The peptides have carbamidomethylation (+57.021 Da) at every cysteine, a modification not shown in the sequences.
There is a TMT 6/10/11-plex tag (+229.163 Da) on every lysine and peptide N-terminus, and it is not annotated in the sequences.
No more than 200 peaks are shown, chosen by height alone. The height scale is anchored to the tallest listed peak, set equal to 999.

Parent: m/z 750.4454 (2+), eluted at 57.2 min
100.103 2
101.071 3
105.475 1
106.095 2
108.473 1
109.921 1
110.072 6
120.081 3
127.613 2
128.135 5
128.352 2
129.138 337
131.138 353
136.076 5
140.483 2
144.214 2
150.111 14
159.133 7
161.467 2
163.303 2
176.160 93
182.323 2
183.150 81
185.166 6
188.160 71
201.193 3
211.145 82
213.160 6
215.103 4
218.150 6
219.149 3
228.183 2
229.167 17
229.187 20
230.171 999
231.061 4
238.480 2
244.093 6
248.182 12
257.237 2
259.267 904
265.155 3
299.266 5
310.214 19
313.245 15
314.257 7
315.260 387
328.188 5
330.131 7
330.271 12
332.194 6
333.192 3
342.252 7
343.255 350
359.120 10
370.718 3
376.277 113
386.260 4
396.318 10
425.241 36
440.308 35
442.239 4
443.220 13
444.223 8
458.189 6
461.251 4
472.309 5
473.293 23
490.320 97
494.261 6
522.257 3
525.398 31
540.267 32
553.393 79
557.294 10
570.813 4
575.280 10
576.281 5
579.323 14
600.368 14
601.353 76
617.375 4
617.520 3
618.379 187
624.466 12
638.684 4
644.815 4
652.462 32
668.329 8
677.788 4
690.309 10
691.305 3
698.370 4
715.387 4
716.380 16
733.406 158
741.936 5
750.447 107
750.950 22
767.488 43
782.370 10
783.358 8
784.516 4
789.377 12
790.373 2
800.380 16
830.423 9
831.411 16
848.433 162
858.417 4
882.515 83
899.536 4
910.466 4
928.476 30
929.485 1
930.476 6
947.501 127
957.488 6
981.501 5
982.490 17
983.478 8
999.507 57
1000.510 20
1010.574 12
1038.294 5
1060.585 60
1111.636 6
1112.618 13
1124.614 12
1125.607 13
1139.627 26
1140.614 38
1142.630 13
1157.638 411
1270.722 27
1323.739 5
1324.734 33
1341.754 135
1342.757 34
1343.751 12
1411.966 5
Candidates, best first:
  LPLVDDQNK | high
PTMs: only the fixed ones; Chemical formula: C61[13C]8H116N14[15N]2O20; Calculated monoisotopic mass: 1498.8761 Da; Precursor mass error: +0.1 ppm; Bonds covered: 8 of 8; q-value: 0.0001; Taxon: Bacillus subtilis
Matched peaks: 376.277 = y1, 490.320 = y2, 618.379 = y3, 733.406 = y4, 848.433 = y5, 947.501 = y6, 1060.585 = y7, 1157.638 = y8, 579.323 = y8++, 343.255 = b1, 440.308 = b2, 553.393 = b3, 652.462 = b4, 767.488 = b5, 882.515 = b6, 1010.574 = b7, 1124.614 = b8, 472.309 = y2-H2O, 473.293 = y2-NH3, 600.368 = y3-H2O, 601.353 = y3-NH3, 716.380 = y4-NH3, 830.423 = y5-H2O, 831.411 = y5-NH3, 930.476 = y6-NH3, 1139.627 = y8-H2O, 1140.614 = y8-NH3, 570.813 = y8-NH3++, 315.260 = a1, 525.398 = a3, 624.466 = a4, 741.936 = precursor-NH3++, 750.447 = precursor++, 183.150 = internal-PL-CO, 185.166 = internal-LV-CO, 211.145 = internal-PL, 213.160 = internal-LV, 215.103 = internal-VD, 231.061 = internal-DD, 244.093 = internal-DQ, 310.214 = internal-PLV, 328.188 = internal-LVD, 330.131 = internal-VDD, 359.120 = internal-DDQ, 425.241 = internal-PLVD, 458.189 = internal-VDDQ, 540.267 = internal-PLVDD, 668.329 = internal-PLVDDQ, 101.071 = immonium Q, 230.171 = intact tag, 128.135 = tag reporter, 129.138 = tag reporter, 131.138 = tag reporter, 750.950 = precursor++ 13C

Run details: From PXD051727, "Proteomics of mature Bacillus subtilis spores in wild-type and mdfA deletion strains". Origin (species): Bacillus subtilis PY79. Sample conditions: strain: PY79; material: mature spores; extract: high pH reversed-phase peptide fraction; fraction: 4. For digestion, trypsin was used. The instrument was Orbitrap Fusion.